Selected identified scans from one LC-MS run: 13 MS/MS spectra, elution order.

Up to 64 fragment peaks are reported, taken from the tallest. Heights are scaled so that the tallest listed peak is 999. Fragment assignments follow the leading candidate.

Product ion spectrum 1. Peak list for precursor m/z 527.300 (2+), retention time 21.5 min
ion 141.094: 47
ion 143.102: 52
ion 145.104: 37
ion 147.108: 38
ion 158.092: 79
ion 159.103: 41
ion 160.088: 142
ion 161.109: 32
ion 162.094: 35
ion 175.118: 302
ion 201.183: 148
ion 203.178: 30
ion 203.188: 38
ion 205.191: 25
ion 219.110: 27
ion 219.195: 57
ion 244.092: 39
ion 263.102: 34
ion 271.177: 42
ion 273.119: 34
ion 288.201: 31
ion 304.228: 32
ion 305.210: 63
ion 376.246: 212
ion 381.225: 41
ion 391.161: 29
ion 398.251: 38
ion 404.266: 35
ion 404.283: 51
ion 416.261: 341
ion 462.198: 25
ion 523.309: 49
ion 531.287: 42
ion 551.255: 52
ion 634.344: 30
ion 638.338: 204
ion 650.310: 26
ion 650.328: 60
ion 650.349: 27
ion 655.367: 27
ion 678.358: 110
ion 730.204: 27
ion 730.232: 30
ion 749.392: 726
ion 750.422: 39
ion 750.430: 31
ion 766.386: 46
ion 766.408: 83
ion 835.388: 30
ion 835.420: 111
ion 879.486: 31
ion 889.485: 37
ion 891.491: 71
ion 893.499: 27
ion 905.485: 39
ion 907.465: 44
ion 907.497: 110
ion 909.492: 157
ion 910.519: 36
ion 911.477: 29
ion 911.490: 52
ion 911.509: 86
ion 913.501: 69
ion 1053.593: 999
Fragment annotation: 175.118 y(1) +R | 551.255 y(5) | 650.328 y(6) +V | 404.283 b(1) +[+304.2054]-V | 879.486 b(6) | 158.092 y(1)-NH3 | 273.119 y(2)-NH3 | 1053.593 prec | 305.210 cleaved tag
Candidates, best first:
  [+304.2054]-VVGGFDR: high
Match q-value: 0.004
Neutral mass: 1052.585 Da

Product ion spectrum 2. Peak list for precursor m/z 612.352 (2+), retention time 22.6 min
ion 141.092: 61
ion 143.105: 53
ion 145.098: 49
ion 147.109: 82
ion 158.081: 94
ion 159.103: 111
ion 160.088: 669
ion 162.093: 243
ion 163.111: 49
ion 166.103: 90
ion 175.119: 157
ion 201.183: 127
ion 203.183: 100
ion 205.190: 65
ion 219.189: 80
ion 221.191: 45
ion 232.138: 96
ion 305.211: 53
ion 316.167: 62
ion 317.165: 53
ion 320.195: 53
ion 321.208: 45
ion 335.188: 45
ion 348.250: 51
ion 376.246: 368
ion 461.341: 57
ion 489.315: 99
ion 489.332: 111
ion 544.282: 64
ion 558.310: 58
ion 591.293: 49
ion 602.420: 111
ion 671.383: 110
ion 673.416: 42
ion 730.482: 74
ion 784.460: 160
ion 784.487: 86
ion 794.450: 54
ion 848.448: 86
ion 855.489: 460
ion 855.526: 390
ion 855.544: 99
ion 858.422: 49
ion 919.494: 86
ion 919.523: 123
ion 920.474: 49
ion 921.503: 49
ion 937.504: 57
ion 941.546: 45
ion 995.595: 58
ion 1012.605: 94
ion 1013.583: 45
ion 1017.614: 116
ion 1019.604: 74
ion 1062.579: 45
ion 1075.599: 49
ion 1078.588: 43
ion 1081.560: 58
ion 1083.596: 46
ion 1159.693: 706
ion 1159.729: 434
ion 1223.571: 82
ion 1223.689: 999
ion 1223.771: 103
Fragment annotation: 175.119 y(1) +R | 376.246 b(1) +[+304.2054]-A | 489.332 b(2) +I | 602.420 b(3) +L | 730.482 b(4) +Q | 671.383 y(6)-CH4SO | 784.487 b(5)-NH3 | 348.250 a(1) | 461.341 a(2) | 305.211 cleaved tag
Candidates, best first:
  [+304.2054]-AILQATM[+15.9949]R: high
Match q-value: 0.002
Neutral mass: 1222.689 Da

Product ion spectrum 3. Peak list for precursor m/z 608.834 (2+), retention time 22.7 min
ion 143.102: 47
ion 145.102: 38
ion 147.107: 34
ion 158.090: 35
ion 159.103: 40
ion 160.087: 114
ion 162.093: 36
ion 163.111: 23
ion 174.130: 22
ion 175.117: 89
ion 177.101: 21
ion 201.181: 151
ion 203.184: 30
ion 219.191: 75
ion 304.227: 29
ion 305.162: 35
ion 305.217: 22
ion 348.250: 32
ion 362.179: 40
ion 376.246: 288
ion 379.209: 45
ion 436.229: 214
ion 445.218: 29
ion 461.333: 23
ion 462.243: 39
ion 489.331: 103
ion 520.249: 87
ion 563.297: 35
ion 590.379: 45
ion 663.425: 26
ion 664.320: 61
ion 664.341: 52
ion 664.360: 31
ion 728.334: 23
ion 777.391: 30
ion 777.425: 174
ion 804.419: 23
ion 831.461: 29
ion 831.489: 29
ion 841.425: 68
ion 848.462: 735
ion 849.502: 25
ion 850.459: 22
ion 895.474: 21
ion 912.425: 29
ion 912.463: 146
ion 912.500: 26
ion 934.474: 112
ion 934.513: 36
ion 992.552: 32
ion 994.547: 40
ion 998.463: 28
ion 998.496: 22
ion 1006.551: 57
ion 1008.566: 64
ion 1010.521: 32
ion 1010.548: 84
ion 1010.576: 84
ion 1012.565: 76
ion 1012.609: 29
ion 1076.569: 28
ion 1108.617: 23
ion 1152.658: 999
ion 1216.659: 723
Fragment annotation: 175.117 y(1) +R | 379.209 y(3) +GF | 728.334 y(6) +TTM[+15.9949] | 841.425 y(7) +L | 376.246 b(1) +[+304.2054]-A | 489.331 b(2) +L | 590.379 b(3) +T | 895.474 b(6) +TM[+15.9949]G | 158.090 y(1)-NH3 | 305.162 y(2)-NH3 | 362.179 y(3)-NH3 | 462.243 y(4)-CH4SO | 664.341 y(6)-CH4SO | 777.425 y(7)-CH4SO | 348.250 a(1) | 461.333 a(2) | 1216.659 prec
Candidates, best first:
  [+304.2054]-ALTTM[+15.9949]GFR: high
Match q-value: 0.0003
Neutral mass: 1215.653 Da

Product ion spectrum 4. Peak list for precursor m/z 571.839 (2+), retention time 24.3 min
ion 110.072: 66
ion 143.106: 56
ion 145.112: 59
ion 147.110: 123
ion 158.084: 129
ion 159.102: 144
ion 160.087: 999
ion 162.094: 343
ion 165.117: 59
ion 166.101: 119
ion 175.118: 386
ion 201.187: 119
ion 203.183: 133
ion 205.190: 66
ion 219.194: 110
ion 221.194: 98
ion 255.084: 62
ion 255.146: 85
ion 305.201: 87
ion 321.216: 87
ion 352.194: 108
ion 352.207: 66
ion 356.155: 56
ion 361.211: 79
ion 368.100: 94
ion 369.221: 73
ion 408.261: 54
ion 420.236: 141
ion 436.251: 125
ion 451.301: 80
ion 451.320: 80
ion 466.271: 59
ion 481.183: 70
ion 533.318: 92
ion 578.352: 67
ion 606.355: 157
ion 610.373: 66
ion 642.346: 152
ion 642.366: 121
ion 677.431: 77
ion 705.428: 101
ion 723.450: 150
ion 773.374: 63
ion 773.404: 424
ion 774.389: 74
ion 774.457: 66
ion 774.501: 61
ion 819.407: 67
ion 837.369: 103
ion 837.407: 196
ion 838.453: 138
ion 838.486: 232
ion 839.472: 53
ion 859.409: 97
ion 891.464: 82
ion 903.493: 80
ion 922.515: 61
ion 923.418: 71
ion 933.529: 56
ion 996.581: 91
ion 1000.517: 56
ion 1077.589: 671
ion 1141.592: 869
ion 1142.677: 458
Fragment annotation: 175.118 y(1) +R | 369.221 y(3) +PP | 723.450 y(6) +LLQ | 420.236 b(1) +[+304.2054]-D | 533.318 b(2) +L | 774.457 b(4) +LQ | 255.146 y(2)-NH3 | 352.194 y(3)-NH3 | 1142.677 prec
Candidates, best first:
  [+304.2054]-DLLQPPR: high
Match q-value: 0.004
Neutral mass: 1141.663 Da

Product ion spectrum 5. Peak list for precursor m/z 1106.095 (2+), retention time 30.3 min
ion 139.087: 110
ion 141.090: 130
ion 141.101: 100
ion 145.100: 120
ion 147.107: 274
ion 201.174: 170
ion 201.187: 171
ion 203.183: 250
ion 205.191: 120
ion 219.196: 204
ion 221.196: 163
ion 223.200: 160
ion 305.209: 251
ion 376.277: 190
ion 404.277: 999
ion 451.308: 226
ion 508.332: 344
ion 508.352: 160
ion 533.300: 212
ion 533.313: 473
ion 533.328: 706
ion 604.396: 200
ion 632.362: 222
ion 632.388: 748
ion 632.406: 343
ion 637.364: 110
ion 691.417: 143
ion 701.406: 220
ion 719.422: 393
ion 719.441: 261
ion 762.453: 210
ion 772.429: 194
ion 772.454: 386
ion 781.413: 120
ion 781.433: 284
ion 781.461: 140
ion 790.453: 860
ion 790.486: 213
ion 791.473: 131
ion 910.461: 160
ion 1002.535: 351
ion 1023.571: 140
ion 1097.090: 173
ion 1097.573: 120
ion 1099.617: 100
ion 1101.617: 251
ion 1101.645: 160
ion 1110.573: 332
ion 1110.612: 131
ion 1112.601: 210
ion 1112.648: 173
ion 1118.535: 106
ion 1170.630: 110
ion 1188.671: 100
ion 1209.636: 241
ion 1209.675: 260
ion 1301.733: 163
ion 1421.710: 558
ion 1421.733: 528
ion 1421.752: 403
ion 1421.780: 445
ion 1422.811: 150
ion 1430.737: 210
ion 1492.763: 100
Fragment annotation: 508.332 y(2) +GK[+304.2054] | 781.433 y(5) +GSE | 910.461 y(6) +E | 1023.571 y(7) +I | 1110.612 y(8) +S | 1209.675 y(9) +V | 1421.752 y(11) +PD | 1492.763 y(12) +A | 404.277 b(1) +[+304.2054]-V | 533.328 b(2) +E | 632.388 b(3) +V | 719.422 b(4) +S | 790.453 b(5) +A | 1002.535 b(7) +PD | 1101.617 b(8) +V | 1301.733 b(10) +SI | 781.413 y(13)-H2O++ | 701.406 b(4)-H2O | 772.454 b(5)-H2O | 1170.630 b(9)-H2O | 604.396 a(3) | 1097.090 prec-H2O++ | 1097.573 prec-NH3++
Candidates, best first:
  [+304.2054]-VEVSAPDVSIEGSEGK[+304.2054]: very high
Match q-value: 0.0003
Neutral mass: 2210.175 Da

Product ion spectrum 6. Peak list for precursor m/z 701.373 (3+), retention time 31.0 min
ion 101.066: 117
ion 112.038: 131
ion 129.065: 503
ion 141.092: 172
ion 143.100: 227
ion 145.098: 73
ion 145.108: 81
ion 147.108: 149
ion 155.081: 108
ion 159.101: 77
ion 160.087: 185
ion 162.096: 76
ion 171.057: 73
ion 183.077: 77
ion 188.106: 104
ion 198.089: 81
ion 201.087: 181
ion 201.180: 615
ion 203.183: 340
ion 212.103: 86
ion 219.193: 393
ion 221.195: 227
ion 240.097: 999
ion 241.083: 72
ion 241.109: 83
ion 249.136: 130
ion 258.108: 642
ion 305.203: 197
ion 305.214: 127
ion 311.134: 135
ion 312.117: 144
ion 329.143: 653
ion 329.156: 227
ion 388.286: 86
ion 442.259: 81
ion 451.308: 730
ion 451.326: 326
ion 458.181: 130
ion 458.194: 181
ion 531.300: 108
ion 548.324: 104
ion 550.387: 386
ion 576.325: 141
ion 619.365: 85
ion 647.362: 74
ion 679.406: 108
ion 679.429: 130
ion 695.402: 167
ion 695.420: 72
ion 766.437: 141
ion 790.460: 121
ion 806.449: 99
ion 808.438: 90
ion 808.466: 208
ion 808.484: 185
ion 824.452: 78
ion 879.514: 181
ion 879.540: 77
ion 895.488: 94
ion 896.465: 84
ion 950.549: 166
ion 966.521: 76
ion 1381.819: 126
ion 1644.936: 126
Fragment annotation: 451.326 y(1) +K[+304.2054] | 550.387 y(2) +V | 679.429 y(3) +E | 808.466 y(4) +E | 879.514 y(5) +A | 950.549 y(6) +A | 1644.936 y(9) +FDK[+304.2054] | 258.108 b(2) +[+42.0106]-SQ | 329.143 b(3) +A | 458.194 b(4) +E | 790.460 y(4)-H2O | 240.097 b(2)-H2O | 241.083 b(2)-NH3 | 311.134 b(3)-H2O | 312.117 b(3)-NH3 | 695.402 internal-FDK[+304.2054] | 766.437 internal-FDK[+304.2054]A | 305.214 cleaved tag
Candidates, best first:
  [+42.0106]-SQAEFDK[+304.2054]AAEEVK[+304.2054]: very high
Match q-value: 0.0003
Neutral mass: 2101.097 Da

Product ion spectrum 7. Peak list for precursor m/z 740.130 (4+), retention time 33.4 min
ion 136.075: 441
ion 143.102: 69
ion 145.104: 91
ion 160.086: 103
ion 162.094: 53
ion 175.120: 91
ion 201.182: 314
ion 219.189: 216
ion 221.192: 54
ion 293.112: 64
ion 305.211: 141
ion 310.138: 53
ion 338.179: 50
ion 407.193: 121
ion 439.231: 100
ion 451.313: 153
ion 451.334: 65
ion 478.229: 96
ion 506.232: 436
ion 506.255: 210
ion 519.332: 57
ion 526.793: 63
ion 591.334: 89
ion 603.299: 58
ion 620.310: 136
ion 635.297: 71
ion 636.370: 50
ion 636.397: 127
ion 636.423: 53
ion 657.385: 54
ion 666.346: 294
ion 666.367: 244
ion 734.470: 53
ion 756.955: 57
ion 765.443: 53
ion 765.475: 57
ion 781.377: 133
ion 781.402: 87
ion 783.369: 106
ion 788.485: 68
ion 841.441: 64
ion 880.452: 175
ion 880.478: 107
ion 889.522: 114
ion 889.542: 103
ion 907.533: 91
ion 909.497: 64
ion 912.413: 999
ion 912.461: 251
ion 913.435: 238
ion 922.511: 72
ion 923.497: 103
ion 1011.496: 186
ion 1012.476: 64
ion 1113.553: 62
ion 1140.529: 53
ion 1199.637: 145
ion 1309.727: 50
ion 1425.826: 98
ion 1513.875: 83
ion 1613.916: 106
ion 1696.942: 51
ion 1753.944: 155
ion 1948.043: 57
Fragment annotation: 175.120 y(1) +R | 338.179 y(2) +Y | 439.231 y(3) +T | 666.367 y(5) +NL | 781.377 y(6) +D | 880.452 y(7) +V | 1425.826 y(9) +LK[+304.2054] | 1613.916 y(11) +TS | 909.497 y(13)++ +GM[+15.9949] | 293.112 b(2) +[+42.0106]-SY | 506.232 b(4) +GR | 603.299 b(5) +P | 912.413 b(8) +PPD | 1011.496 b(9) +V | 506.255 b(9)++ | 1140.529 b(10) +E | 1696.942 y(12)-CH4SO | 310.138 internal-PPD | 407.193 internal-PPPD | 734.470 internal-TSLK[+304.2054] | 136.075 Y immonium | 305.211 cleaved tag
Candidates, best first:
  [+42.0106]-SYGRPPPDVEGM[+15.9949]TSLK[+304.2054]VDNLTYR: very high
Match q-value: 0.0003
Neutral mass: 2956.491 Da

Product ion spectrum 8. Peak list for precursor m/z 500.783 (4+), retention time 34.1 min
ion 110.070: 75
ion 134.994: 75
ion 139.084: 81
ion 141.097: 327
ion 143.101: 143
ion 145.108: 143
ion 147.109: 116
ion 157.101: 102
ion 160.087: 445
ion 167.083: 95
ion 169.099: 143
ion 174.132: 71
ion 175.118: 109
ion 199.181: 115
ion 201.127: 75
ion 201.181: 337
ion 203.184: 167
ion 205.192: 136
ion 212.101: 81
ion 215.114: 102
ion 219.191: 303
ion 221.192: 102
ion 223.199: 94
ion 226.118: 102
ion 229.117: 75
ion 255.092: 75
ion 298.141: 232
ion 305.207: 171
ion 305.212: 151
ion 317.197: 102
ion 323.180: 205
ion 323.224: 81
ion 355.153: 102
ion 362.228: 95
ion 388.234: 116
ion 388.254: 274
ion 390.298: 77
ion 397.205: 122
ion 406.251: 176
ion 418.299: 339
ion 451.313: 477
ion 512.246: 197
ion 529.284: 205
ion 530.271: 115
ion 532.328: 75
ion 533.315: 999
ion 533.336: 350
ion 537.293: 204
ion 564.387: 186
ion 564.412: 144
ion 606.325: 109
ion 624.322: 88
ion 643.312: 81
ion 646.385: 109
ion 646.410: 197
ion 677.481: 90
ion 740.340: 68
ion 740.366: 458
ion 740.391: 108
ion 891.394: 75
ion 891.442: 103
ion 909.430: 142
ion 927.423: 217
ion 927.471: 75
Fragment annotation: 451.313 y(1) +K[+304.2054] | 564.387 y(2) +I | 677.481 y(3) +L | 406.251 b(1) +[+304.2054]-T | 537.293 b(2) +M | 624.322 b(3) +S | 927.423 b(6) +TSD | 606.325 b(3)-H2O | 909.430 b(6)-H2O | 305.207 cleaved tag
Candidates, best first:
  [+304.2054]-TMSTSDPAEVLIK[+304.2054]: high
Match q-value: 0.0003
Neutral mass: 1999.103 Da

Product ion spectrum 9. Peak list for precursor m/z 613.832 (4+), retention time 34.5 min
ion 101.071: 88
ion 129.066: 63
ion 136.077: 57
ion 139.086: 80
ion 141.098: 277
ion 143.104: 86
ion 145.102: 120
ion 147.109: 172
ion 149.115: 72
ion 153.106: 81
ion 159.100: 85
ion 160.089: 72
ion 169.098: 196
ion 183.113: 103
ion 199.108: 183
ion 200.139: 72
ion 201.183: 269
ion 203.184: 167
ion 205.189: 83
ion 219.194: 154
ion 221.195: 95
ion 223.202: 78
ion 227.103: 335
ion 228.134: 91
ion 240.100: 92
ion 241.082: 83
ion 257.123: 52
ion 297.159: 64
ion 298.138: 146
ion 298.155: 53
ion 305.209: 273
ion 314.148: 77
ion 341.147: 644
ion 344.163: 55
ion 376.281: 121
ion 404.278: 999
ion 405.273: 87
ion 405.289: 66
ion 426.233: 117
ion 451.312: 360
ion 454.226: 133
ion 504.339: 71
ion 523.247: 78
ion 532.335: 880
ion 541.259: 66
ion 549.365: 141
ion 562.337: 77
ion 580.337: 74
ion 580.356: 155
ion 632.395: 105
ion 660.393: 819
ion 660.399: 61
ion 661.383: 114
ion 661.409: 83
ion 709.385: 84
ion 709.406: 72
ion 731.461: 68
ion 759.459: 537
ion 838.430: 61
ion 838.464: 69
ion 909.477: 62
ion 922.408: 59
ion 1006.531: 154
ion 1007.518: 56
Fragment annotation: 451.312 y(1) +K[+304.2054] | 580.356 y(2) +E | 709.406 y(3) +E | 838.430 y(4) +E | 909.477 y(5) +A | 1006.531 y(6) +P | 404.278 b(1) +[+304.2054]-V | 532.335 b(2) +Q | 660.399 b(3) +Q | 759.459 b(4) +V | 562.337 y(2)-H2O | 376.281 a(1) | 504.339 a(2) | 632.395 a(3) | 731.461 a(4) | 298.138 internal-PAE | 454.226 internal-QVPE | 541.259 internal-PENIS | 101.071 Q immonium | 305.209 cleaved tag
Candidates, best first:
  [+304.2054]-VQQVPENISFPAEEEK[+304.2054]: very high
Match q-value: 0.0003
Neutral mass: 2451.299 Da

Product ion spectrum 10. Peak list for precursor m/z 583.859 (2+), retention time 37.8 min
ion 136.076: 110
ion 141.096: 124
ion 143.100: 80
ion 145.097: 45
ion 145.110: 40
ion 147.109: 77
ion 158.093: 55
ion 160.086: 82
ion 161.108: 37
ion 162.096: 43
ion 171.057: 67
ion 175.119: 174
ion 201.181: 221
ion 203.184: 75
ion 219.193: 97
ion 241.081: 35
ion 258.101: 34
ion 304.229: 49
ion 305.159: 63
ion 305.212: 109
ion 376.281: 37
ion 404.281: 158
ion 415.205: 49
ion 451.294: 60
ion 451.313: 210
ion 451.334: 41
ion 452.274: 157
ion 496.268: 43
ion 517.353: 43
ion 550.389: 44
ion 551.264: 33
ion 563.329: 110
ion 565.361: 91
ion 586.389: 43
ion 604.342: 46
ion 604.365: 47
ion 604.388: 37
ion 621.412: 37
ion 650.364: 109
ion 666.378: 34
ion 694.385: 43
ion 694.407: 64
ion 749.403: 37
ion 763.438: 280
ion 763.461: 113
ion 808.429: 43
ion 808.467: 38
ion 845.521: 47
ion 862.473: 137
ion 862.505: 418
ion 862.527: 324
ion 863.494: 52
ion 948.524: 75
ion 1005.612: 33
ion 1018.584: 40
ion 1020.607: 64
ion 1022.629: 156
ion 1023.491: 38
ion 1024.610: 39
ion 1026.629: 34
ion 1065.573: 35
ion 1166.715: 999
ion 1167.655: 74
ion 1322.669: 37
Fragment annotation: 175.119 y(1) +R | 563.329 y(4) +LQF | 650.364 y(5) +S | 763.438 y(6) +L | 404.281 b(1) +[+304.2054]-V | 604.388 b(3) +LS | 158.093 y(1)-NH3 | 305.159 y(2)-NH3 | 586.389 b(3)-H2O | 376.281 a(1) | 1166.715 prec | 305.212 cleaved tag
Candidates, best first:
  [+304.2054]-VLSLQFR: very high
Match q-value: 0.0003
Neutral mass: 1165.703 Da

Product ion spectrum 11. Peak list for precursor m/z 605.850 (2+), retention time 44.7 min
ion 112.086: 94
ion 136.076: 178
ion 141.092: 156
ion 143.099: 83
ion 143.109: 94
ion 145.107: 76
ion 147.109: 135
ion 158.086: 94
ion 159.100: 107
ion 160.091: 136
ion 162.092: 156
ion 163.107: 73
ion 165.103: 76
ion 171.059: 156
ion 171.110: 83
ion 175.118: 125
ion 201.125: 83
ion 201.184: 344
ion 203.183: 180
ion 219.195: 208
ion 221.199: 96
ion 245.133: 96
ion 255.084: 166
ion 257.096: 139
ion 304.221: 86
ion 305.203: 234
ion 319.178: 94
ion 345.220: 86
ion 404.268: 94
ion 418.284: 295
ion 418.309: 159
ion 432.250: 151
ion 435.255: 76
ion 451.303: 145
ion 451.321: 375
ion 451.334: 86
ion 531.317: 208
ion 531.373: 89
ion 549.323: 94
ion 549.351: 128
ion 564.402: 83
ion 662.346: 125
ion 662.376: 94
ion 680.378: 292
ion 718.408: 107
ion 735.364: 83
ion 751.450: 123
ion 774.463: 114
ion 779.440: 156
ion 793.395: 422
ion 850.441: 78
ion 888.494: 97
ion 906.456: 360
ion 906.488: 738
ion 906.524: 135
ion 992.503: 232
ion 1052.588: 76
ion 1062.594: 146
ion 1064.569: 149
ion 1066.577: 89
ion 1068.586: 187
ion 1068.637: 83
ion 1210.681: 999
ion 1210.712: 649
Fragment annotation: 175.118 y(1) +R | 319.178 y(3) +SG | 432.250 y(4) +L | 531.317 y(5) +V | 662.376 y(6) +M | 793.395 y(7) +M | 680.378 b(3) +[+304.2054]-LMM | 779.440 b(4) +V | 751.450 a(4) | 1210.681 prec | 112.086 R-NH3 immonium
Candidates, best first:
  [+304.2054]-LMMVLSGR: high
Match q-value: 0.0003
Neutral mass: 1209.685 Da

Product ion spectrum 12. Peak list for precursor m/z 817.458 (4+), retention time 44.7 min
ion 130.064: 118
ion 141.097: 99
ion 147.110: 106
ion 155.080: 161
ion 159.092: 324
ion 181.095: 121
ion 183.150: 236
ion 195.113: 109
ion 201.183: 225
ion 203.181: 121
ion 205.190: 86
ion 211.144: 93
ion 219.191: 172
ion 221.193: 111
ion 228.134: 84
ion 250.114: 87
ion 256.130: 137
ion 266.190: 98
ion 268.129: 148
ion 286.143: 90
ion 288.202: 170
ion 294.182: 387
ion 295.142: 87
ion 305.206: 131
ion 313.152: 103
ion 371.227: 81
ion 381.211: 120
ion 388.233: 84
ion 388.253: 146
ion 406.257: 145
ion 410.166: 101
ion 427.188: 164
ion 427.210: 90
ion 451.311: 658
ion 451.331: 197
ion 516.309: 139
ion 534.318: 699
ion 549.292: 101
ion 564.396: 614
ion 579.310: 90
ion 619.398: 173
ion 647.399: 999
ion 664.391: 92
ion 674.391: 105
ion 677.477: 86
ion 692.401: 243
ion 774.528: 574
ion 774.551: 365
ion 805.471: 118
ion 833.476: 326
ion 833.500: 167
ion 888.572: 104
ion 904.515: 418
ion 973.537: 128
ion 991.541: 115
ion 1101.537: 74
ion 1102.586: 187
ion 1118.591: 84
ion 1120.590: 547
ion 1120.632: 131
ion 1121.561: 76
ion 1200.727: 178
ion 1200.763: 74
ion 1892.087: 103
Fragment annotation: 451.311 y(1) +K[+304.2054] | 564.396 y(2) +L | 677.477 y(3) +I | 774.528 y(4) +P | 888.572 y(5) +N | 1200.727 y(8) +PSQ | 1892.087 y(15) | 406.257 b(1) +[+304.2054]-T | 534.318 b(2) +Q | 647.399 b(3) +L | 833.476 b(4) +W | 904.515 b(5) +A | 991.541 b(6) +S | 1120.590 b(7) +E | 692.401 y(10)-NH3++ | 516.309 b(2)-H2O | 973.537 b(6)-H2O | 1102.586 b(7)-H2O | 619.398 a(3) | 155.080 internal-PG | 211.144 internal-LP | 427.188 internal-PSQN | 579.310 internal-PPVPTS | 159.092 W immonium
Candidates, best first:
  [+304.2054]-TQLWASEPGTPPVPTSLPSQNPILK[+304.2054]: very high
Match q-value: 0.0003
Neutral mass: 3265.803 Da

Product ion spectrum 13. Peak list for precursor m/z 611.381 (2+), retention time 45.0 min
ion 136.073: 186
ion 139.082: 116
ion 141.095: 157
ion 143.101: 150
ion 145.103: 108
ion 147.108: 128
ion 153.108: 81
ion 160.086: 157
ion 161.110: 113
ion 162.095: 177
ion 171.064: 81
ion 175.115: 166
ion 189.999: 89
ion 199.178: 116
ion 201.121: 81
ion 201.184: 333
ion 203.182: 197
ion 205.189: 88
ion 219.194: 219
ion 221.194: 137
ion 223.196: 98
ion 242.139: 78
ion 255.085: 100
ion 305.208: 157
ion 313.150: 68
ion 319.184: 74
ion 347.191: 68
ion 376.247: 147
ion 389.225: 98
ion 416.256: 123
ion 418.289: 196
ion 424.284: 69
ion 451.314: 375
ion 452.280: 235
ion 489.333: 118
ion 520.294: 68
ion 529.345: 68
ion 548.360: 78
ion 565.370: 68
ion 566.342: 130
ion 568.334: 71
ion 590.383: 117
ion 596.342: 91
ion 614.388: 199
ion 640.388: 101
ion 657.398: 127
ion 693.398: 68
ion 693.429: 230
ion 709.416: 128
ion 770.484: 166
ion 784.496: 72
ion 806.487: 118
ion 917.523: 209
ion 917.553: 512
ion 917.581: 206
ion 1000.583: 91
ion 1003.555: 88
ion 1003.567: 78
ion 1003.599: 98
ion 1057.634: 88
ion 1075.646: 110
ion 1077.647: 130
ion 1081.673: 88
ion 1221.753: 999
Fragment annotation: 416.256 y(3) +LQR | 529.345 y(4) +I | 657.398 y(5) +Q | 770.484 y(6) +L | 452.280 b(1) +[+304.2054]-F | 565.370 b(2) +L | 693.429 b(3) +Q | 640.388 y(5)-NH3 | 424.284 a(1) | 1221.753 prec
Candidates, best first:
  [+304.2054]-FLQILQR: high
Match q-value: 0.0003
Neutral mass: 1220.747 Da

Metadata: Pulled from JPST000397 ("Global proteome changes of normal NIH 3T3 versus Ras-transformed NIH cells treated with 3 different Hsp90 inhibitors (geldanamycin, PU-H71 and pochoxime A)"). The sample was obtained from Mus musculus. Cell pellets after 24 h inhibitor or DMSO treatment; tryptic digestion, iTRAQ 8-plex labelling, peptide fractionation, LC-MS/MS on TripleTOF 5600, quantification with ProteinPilot. Sample conditions: material: cultured fibroblast cells; time: 24 h treatment; medium: DMEM with 10% fetal bovine serum; mixed in run: normal NIH-3T3 and Ras-transformed NIH-3T3 cells treated with vehicle (DMSO), geldanamycin, PU-H71 or pochoxime A. Protease used: trypsin. Acquisition was done on TripleTOF 5600.